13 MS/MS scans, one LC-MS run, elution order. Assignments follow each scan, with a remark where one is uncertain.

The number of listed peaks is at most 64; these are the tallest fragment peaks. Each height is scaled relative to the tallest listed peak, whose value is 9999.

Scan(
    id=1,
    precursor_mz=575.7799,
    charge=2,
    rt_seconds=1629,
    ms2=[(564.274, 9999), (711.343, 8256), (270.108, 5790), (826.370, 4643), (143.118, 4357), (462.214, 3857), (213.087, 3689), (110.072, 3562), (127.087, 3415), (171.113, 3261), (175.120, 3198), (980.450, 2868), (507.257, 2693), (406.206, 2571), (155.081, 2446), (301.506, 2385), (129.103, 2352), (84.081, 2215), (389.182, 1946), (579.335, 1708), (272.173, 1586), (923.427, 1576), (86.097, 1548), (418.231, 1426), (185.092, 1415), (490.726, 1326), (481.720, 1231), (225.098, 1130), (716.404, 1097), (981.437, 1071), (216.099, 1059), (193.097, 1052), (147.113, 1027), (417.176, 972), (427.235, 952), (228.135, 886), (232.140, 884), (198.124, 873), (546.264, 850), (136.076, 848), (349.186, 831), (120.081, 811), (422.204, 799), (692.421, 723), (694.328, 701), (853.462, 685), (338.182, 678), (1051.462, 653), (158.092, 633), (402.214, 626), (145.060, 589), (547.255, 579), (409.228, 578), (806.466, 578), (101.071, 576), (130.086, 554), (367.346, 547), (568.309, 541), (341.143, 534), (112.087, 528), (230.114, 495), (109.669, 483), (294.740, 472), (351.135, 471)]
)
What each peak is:
175.120 → y1 +R
349.186 → y3 +SS
406.206 → y4 +G
507.257 → y5 +T
564.274 → y6 +G
711.343 → y7 +F
826.370 → y8 +D
923.427 → y9 +P
462.214 → y9++
980.450 → y10 +G
490.726 → y10++
171.113 → b2 +VA
228.135 → b3 +G
158.092 → y1-NH3
389.182 → y4-NH3
546.264 → y6-H2O
547.255 → y6-NH3
481.720 → y10-H2O++
422.204 → b5-H2O
143.118 → a2
127.087 → int(GP-CO)
145.060 → int(GS)
155.081 → int(GP)
185.092 → int(PD-CO)
213.087 → int(PD)
216.099 → int(GTG)
270.108 → int(GPD)
417.176 → int(GPDF)
112.087 → R-NH3 immonium
120.081 → F immonium
Sequence: VAGPDFGTGSSR, 99%

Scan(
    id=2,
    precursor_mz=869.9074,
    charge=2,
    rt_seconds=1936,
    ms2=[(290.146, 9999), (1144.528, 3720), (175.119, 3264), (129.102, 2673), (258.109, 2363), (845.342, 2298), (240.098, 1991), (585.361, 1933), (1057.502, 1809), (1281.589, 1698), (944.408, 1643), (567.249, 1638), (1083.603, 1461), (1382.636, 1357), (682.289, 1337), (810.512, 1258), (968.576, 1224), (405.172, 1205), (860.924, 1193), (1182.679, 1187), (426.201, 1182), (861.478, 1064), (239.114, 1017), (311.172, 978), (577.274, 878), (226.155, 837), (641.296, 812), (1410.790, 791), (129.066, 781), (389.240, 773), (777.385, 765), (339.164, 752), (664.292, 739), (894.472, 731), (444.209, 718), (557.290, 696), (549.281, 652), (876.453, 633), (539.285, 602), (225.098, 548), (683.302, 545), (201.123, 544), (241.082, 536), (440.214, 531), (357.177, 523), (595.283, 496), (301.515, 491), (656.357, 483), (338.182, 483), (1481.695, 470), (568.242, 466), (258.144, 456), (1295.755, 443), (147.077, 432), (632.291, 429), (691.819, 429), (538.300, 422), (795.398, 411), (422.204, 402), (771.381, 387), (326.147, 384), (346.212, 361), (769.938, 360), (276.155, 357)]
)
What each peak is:
175.119 → y1 +R
290.146 → y2 +D
405.172 → y3 +N[+0.9840]
568.242 → y4 +Y
682.289 → y5 +N
845.342 → y6 +Y
944.408 → y7 +V
1057.502 → y8 +L
1144.528 → y9 +S
1281.589 → y10 +H
641.296 → y10++
1382.636 → y11 +T
691.819 → y11++
1481.695 → y12 +V
258.109 → b2 +EQ
357.177 → b3 +V
595.283 → b5 +TH
795.398 → b7 +SL
894.472 → b8 +V
632.291 → y10-H2O++
683.302 → y11-NH3++
240.098 → b2-H2O
241.082 → b2-NH3
339.164 → b3-H2O
440.214 → b4-H2O
577.274 → b5-H2O
777.385 → b7-H2O
876.453 → b8-H2O
201.123 → int(VT)
225.098 → int(HS)
239.114 → int(TH)
326.147 → int(THS)
338.182 → int(VTH)
Sequence: EQVTHSLVYNYN[+0.9840]DR, 98%

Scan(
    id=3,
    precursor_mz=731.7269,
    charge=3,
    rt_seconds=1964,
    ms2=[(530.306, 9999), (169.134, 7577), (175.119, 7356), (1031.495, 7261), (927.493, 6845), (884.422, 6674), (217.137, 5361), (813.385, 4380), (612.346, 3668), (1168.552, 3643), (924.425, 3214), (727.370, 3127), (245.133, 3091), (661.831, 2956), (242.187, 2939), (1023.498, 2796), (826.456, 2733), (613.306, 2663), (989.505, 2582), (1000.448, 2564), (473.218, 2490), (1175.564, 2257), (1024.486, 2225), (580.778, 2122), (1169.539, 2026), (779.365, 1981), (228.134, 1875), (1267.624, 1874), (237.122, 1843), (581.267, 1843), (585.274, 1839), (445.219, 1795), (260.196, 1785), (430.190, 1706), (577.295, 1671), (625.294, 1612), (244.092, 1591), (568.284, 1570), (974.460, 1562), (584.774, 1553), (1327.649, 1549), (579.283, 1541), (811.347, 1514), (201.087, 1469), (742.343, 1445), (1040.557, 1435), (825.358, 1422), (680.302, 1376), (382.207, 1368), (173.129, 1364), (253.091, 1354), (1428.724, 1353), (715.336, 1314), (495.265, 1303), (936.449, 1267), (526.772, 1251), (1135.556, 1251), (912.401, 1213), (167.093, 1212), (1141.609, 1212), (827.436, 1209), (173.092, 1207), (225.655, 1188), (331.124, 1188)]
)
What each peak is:
260.196 → y2 +IK
612.346 → y5 +GH[+57.0215]T
727.370 → y6 +D
826.456 → y7 +V
927.493 → y8 +T
1040.557 → y9 +I
1141.609 → y10 +T
1428.724 → y13 +TAD
242.187 → b2 +LK
526.772 → b10++
577.295 → b11++ +T
1135.556 → b11-H2O
568.284 → b11-H2O++
Sequence: LKAEVSHTADTITVDGH[+57.0215]TIK, 35%

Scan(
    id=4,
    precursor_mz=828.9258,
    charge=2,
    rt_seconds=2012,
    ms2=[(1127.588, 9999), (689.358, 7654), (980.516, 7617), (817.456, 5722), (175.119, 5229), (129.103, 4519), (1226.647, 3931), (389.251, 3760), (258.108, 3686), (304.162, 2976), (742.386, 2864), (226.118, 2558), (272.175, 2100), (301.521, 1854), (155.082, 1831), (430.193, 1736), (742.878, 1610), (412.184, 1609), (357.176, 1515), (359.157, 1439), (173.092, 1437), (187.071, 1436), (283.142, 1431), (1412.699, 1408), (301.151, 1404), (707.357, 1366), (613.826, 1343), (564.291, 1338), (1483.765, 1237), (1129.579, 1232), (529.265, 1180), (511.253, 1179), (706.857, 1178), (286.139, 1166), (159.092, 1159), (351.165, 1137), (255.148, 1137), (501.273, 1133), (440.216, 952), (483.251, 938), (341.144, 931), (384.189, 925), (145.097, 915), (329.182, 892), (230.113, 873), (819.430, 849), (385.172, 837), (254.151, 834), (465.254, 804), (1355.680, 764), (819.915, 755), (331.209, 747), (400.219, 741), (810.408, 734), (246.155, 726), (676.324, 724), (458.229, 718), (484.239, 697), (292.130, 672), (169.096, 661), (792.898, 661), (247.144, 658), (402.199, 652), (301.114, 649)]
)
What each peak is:
175.119 → y1 +R
389.251 → y3 +IT
689.358 → y6 +GQD
817.456 → y7 +K
980.516 → y8 +Y
1127.588 → y9 +F
564.291 → y9++
1226.647 → y10 +V
613.826 → y10++
1355.680 → y11 +E
1412.699 → y12 +G
706.857 → y12++
1483.765 → y13 +A
742.386 → y13++
792.898 → y14++ +T
173.092 → b2 +AT
301.151 → b4 +AG
430.193 → b5 +E
529.265 → b6 +V
676.324 → b7 +F
484.239 → b9++ +YK
400.219 → y7-H2O++
155.082 → b2-H2O
226.118 → b3-H2O
283.142 → b4-H2O
412.184 → b5-H2O
511.253 → b6-H2O
145.097 → a2
402.199 → a5
819.430 → precursor-H2O++
819.915 → precursor-NH3++
187.071 → int(GE)
230.113 → int(TAG)
247.144 → int(VF)
258.108 → int(AGE)
286.139 → int(GEV)
301.114 → int(GQD)
357.176 → int(QDI)
359.157 → int(TAGE)
707.357 → y12++ 13C
Sequence: ATAGEVFYKGQDITR isolated at M+1, 99%

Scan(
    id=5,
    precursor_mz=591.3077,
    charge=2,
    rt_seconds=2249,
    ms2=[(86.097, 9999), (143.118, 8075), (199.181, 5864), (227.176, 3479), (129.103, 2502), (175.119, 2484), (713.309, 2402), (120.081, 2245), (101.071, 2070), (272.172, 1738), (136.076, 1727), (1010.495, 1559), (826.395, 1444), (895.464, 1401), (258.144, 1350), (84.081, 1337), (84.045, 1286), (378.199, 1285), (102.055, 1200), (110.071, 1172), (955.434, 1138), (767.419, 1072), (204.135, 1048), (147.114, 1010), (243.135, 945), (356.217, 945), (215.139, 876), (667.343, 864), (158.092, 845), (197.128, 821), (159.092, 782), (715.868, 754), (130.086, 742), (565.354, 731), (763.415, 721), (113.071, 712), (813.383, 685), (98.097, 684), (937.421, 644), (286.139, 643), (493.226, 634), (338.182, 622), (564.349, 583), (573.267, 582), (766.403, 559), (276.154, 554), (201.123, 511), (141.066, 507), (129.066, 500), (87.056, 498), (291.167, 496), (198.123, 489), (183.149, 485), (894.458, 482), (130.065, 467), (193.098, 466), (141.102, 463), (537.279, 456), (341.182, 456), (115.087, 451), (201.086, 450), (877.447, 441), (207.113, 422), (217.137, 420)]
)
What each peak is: none
Sequence: no confident match

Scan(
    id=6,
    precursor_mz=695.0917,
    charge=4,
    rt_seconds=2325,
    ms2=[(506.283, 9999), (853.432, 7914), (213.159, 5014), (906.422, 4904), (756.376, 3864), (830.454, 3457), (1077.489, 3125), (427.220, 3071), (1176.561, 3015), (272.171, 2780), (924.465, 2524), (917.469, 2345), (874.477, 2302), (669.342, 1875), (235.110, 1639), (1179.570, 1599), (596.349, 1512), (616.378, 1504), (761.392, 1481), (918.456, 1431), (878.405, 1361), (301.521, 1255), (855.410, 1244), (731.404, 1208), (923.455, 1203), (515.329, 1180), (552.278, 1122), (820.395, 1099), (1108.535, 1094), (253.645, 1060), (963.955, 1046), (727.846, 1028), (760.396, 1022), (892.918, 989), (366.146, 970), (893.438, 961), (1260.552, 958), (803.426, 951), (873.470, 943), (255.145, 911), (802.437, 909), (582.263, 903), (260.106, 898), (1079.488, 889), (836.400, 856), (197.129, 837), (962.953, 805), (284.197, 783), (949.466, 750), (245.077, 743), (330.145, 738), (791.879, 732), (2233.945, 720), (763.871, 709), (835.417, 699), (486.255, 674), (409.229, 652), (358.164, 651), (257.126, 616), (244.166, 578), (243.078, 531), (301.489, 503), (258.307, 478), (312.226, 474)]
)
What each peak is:
272.171 → y2 +PR
409.229 → y3 +H
506.283 → y4 +P
253.645 → y4++
669.342 → y5 +Y
756.376 → y6 +S
853.432 → y7 +P
427.220 → y7++
552.278 → b5
727.846 → b12++
791.879 → b14++ +AG
820.395 → b15++ +G
906.422 → b17++ +N[+0.9840]G
962.953 → b18++ +L
255.145 → y2-NH3
835.417 → y7-H2O
836.400 → y7-NH3
197.129 → b2-H2O
1179.570 → b10-H2O
1176.561 → b22-NH3++
582.263 → int(PSYPH)
Sequence: LTEAHLDNFRQEAGGN[+0.9840]GLPSYPHPR, 40%

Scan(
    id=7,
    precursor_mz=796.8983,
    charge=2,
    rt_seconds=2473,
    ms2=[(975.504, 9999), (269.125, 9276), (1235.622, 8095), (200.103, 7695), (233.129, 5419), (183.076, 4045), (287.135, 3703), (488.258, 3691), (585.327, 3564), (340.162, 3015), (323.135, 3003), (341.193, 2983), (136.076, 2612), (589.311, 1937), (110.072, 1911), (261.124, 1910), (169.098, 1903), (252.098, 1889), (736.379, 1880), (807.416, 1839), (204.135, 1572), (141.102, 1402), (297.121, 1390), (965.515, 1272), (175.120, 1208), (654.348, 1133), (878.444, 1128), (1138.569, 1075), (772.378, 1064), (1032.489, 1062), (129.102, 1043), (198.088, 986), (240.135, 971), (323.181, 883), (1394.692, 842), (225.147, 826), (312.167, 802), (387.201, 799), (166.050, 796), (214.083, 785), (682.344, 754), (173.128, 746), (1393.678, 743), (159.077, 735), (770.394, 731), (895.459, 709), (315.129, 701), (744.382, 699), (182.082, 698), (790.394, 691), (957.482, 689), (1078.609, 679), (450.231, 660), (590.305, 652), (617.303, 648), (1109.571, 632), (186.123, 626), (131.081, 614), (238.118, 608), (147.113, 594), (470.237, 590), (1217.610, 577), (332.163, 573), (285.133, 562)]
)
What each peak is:
147.113 → y1 +K
341.193 → y2 +H[+57.0215]
488.258 → y3 +F
589.311 → y4 +T
736.379 → y5 +F
807.416 → y6 +A
975.504 → y8 +PA
1138.569 → y9 +Y
1235.622 → y10 +P
200.103 → b2 +AQ
287.135 → b3 +S
129.102 → y1-H2O
323.181 → y2-H2O
790.394 → y6-NH3
1217.610 → y10-H2O
183.076 → b2-NH3
269.125 → b3-H2O
340.162 → b4-H2O
131.081 → int(SA-CO)
141.102 → int(AP-CO)
159.077 → int(SA)
169.098 → int(AP)
233.129 → int(PY-CO)
240.135 → int(PAA)
261.124 → int(PY)
332.163 → int(APY)
387.201 → int(PAAF)
110.072 → H immonium
136.076 → Y immonium
Sequence: AQSAPYPAAFTFH[+57.0215]K, 55%; else AQSAPYPAAFTFHK[+57.0215], 20%
The peaks do not settle the modification site.

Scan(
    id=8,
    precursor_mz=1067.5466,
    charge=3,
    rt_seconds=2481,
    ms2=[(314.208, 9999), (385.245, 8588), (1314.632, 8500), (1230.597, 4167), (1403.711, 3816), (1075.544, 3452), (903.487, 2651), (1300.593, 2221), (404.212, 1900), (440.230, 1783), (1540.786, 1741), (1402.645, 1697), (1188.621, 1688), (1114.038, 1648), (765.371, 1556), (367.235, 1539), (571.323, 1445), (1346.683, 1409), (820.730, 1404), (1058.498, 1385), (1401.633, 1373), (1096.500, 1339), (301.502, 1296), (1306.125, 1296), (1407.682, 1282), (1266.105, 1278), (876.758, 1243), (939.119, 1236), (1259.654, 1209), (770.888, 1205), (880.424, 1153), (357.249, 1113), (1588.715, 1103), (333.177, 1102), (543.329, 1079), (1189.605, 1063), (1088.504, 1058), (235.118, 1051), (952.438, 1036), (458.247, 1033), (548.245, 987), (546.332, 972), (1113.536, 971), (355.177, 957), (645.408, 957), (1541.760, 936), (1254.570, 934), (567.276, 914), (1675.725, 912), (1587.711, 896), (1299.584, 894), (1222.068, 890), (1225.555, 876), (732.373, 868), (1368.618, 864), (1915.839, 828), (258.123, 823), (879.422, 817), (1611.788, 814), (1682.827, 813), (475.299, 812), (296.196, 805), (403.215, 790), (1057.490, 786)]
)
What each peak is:
475.299 → y4
546.332 → y5 +A
645.408 → y6 +V
903.487 → y8 +EE
1075.544 → y10 +GD
1188.621 → y11 +L
1259.654 → y12 +A
1346.683 → y13 +S
1403.711 → y14 +G
1540.786 → y15 +H
770.888 → y15++
1611.788 → y16 +A
1682.827 → y17 +A
1113.536 → y22++
1230.597 → y24++ +PH
1266.105 → y25++ +A
1314.632 → y26++ +P
1407.682 → y27++ +W
314.208 → b3 +SII
385.245 → b4 +A
571.323 → b5 +W
1058.498 → y10-NH3
1222.068 → y24-NH3++
1306.125 → y26-NH3++
296.196 → b3-H2O
367.235 → b4-H2O
357.249 → a4
543.329 → a5
235.118 → int(PH)
258.123 → int(AW)
355.177 → int(AWP)
1114.038 → y22++ 13C
Sequence: SIIAWPAPHAQNTEAAHGSALGDEEVAATKR isolated at M+2, 90%

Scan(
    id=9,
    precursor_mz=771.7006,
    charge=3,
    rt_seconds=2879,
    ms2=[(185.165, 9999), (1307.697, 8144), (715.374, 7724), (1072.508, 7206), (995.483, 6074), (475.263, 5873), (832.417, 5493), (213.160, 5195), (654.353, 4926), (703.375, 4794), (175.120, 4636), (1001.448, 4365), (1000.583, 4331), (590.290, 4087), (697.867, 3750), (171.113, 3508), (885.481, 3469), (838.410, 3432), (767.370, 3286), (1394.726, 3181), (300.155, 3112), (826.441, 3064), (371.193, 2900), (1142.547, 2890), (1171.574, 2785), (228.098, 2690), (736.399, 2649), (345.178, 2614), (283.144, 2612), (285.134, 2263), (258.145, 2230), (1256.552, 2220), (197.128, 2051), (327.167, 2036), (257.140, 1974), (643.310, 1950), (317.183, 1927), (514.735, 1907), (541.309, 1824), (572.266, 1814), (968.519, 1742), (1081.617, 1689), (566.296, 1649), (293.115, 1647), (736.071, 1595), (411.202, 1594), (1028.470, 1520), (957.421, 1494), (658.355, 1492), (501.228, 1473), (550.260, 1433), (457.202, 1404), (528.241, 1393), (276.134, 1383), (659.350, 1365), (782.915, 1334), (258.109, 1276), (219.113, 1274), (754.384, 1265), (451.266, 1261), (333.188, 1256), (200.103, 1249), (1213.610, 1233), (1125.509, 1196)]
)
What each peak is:
175.120 → y1 +R
475.263 → y4 +TAQ
590.290 → y5 +D
703.375 → y6 +L
832.417 → y7 +E
995.483 → y8 +Y
1142.547 → y9 +F
258.109 → b3 +ADA
457.202 → b5 +QA
528.241 → b6 +A
957.421 → b10
1028.470 → b11 +A
514.735 → b11++
550.260 → b12++ +A
1125.509 → y9-NH3
Sequence: ADAQAAKDDAAAAFYELDTAQR isolated at M+1, 99%

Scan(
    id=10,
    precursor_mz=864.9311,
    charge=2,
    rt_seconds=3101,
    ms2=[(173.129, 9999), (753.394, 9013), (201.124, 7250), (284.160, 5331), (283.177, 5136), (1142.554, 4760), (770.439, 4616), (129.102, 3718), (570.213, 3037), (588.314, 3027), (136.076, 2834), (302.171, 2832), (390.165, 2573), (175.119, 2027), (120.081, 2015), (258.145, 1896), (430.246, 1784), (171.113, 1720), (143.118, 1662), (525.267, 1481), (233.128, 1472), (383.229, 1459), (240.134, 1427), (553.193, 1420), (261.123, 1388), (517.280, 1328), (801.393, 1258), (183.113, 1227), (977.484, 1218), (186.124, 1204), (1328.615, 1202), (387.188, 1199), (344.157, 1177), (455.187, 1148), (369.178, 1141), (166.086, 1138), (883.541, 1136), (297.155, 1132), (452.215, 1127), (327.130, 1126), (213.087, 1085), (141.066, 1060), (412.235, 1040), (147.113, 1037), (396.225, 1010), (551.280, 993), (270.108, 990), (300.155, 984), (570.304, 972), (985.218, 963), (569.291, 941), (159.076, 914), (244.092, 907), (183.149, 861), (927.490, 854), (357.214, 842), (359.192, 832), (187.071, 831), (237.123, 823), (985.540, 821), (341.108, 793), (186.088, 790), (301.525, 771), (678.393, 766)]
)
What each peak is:
166.086 → y1 +F
237.123 → y2 +A
753.394 → y7
1142.554 → y10 +PYE
1328.615 → y12 +GE
201.124 → b2 +TV
302.171 → b3 +T
183.113 → b2-H2O
284.160 → b3-H2O
383.229 → b4-H2O
569.291 → b6-H2O
173.129 → a2
141.066 → int(SA-H2O)
159.076 → int(SA)
186.124 → int(GK)
187.071 → int(GE)
233.128 → int(PY-CO)
240.134 → int(TVG-H2O)
258.145 → int(TVG)
261.123 → int(PY)
283.177 → int(PGK)
357.214 → int(VTVG)
387.188 → int(TVGE)
390.165 → int(EPY)
430.246 → int(PGKF)
517.280 → int(PGKFS)
588.314 → int(PGKFSA)
120.081 → F immonium
136.076 → Y immonium
Sequence: TVTVGEPYEPGKFSAF, 90%

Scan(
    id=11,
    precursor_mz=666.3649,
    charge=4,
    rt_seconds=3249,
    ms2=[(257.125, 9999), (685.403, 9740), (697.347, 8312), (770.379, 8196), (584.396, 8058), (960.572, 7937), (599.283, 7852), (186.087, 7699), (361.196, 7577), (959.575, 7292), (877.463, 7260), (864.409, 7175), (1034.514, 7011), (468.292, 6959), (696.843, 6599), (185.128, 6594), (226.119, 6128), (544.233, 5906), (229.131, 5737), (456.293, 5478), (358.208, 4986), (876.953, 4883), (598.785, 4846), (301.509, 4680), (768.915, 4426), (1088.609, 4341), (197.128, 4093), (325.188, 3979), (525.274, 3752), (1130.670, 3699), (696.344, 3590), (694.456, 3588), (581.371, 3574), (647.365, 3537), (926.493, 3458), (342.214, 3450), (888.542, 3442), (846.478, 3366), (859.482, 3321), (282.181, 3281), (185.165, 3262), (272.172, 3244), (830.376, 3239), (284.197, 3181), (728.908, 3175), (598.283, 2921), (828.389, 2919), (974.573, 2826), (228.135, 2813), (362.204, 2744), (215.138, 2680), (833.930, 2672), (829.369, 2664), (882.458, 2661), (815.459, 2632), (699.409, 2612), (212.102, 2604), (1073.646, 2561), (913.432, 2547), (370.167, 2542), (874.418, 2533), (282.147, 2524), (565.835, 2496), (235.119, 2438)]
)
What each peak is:
456.293 → y4
584.396 → y5 +K
699.409 → y6 +D
846.478 → y7 +F
974.573 → y8 +K
1073.646 → y9 +V
1130.670 → y10 +G
565.835 → y10++
647.365 → y11++ +Y
768.915 → y13++ +GW
876.953 → y15++ +SE
926.493 → y16++ +V
284.197 → b3 +LGL
229.131 → y2-NH3
342.214 → y3-NH3
228.135 → int(GLG)
282.181 → int(PLA)
325.188 → int(PQV)
598.283 → int(PQVSEG)
599.283 → int(PQVSEG) 13C
Sequence: LGLGVSGPQVSEGWYGVKFDKPLAR isolated at M+2, 99%

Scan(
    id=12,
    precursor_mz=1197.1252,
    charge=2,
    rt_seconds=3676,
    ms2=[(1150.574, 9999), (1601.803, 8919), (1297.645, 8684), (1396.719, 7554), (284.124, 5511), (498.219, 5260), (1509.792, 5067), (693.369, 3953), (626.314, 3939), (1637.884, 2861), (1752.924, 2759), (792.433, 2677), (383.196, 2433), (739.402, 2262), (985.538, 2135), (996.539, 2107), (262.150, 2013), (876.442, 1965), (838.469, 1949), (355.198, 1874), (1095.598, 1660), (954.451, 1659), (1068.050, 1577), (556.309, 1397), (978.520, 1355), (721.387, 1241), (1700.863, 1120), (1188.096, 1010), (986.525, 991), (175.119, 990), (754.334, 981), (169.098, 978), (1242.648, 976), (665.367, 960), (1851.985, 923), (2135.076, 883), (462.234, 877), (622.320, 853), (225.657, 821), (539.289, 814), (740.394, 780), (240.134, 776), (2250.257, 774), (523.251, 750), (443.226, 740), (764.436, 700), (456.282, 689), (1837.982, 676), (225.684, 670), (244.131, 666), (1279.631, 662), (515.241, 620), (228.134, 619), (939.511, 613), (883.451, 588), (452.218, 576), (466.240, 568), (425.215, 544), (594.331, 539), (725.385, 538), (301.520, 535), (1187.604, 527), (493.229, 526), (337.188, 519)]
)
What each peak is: none
Sequence: not identified

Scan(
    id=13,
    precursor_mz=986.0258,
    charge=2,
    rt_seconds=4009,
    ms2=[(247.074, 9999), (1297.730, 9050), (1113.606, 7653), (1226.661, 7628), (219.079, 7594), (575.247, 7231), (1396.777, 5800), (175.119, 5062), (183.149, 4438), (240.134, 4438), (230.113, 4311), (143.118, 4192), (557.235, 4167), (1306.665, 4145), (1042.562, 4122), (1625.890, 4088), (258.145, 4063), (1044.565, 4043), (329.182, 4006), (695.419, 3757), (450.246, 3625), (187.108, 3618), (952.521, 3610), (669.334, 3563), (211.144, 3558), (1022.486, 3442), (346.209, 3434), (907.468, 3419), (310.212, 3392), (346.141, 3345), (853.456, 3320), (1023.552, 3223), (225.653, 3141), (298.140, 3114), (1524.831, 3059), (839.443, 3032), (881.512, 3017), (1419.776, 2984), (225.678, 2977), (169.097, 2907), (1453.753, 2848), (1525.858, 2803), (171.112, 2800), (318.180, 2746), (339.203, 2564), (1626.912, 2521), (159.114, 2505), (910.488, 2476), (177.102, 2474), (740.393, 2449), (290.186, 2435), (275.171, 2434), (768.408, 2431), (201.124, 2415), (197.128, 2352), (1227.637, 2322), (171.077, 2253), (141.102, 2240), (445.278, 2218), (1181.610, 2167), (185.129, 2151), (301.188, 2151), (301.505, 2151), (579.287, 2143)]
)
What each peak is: none
Sequence: unidentified

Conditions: The sample was prepared from Streptomyces peucetius subsp. caesius. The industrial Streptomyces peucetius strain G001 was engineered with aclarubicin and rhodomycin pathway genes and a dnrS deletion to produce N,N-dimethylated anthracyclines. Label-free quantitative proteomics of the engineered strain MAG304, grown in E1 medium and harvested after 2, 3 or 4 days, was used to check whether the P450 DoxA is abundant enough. Biomass lysed in SDS buffer, chloroform-methanol precipitation, RapiGest, DTT/iodoacetamide, trypsin digestion, StageTip C18 desalting; nanoLC (HSS T3 C18) on Q Exactive HF, positive DDA, MaxQuant LFQ. Enzyme used for proteolysis: trypsin. How were the spectra acquired? On Q Exactive HF, using HCD.